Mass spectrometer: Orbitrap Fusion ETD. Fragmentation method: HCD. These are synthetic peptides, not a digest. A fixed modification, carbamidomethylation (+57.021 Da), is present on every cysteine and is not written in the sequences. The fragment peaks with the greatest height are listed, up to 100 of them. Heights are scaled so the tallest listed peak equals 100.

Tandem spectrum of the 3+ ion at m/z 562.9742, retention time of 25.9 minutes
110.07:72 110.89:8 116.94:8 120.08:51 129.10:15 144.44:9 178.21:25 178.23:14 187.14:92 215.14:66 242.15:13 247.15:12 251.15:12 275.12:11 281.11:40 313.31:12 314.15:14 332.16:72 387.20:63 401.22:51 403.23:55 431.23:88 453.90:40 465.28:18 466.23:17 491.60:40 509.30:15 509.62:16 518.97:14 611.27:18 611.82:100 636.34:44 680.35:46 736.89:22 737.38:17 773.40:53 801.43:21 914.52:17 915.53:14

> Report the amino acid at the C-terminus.
It is aspartate (D).

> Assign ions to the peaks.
[(110.07, "immonium H"), (120.08, "immonium F"), (187.14, "a2+"), (215.14, "b2+"), (251.15, "int(IH)"), (275.12, "int(HH)"), (281.11, "y2+"), (387.20, "y7++"), (401.22, "b7++"), (453.90, "y12+++"), (465.28, "b4+"), (466.23, "y4+"), (491.60, "y13+++"), (611.82, "y11++"), (636.34, "y6+"), (680.35, "y12++"), (736.89, "y13++"), (773.40, "y7+"), (801.43, "b7+"), (914.52, "b8+")]

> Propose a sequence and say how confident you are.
{"TLIHHQAIHGIGKFD": "99%"}